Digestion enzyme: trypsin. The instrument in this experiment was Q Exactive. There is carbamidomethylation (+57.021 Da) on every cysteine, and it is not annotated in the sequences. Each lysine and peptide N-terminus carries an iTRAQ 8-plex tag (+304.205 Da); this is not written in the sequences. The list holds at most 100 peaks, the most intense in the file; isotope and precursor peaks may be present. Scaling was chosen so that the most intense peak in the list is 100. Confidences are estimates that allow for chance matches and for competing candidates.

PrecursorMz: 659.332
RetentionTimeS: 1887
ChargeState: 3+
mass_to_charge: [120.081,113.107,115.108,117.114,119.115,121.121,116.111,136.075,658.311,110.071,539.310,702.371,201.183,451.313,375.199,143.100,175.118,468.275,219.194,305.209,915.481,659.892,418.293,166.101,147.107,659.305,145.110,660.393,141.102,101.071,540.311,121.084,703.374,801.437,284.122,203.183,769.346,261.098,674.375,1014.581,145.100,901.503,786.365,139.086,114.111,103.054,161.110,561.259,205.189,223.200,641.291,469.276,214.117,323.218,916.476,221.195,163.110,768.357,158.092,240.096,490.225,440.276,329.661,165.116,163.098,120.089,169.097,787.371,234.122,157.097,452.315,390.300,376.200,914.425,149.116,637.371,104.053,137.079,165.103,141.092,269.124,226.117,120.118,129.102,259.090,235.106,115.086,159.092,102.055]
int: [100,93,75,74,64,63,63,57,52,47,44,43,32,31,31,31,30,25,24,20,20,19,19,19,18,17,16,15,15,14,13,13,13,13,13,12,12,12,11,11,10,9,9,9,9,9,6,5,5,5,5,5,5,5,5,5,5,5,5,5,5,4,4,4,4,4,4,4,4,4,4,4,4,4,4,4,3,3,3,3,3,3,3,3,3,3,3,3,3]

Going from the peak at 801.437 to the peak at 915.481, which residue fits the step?
Peak-to-peak difference 114.044; matches asparagine (N), residue mass 114.043.

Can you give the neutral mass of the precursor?
Evaluating 3 × (m/z − 1.00728) gives 1974.974 Da.

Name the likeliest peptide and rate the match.
YAYVNFQQPADAER
Est. probability: 0.99

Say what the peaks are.
m/z 101.071: Imm-Q
m/z 102.055: Imm-E
m/z 113.107: tag reporter
m/z 114.111: tag reporter
m/z 115.108: tag reporter
m/z 116.111: tag reporter
m/z 117.114: tag reporter
m/z 119.115: tag reporter
m/z 120.118: tag reporter
m/z 121.121: tag reporter
m/z 136.075: Imm-Y
m/z 137.079: Imm-Y iso1
m/z 141.102: int PA-CO
m/z 158.092: y1-NH3
m/z 169.097: int PA
m/z 175.118: y1
m/z 214.117: int VN
m/z 226.117: int QP
m/z 235.106: int AY
m/z 284.122: int PAD
m/z 305.209: cleaved tag
m/z 329.661: y6++
m/z 375.199: y3
m/z 376.200: y3 iso1
m/z 440.276: a1
m/z 468.275: b1
m/z 469.276: b1 iso1
m/z 490.225: y4
m/z 539.310: b2
m/z 540.311: b2 iso1
m/z 561.259: y5
m/z 641.291: y6-NH3
m/z 674.375: a3
m/z 702.371: b3
m/z 703.374: b3 iso1
m/z 768.357: y7-H2O
m/z 769.346: y7-NH3
m/z 786.365: y7
m/z 787.371: y7 iso1
m/z 801.437: b4
m/z 914.425: y8
m/z 915.481: b5
m/z 916.476: b5 iso1

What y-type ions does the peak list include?
y1, y3, y4, y5, y6, y7 and y8.

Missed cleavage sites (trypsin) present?
None present.

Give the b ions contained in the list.
b1, b2, b3, b4 and b5.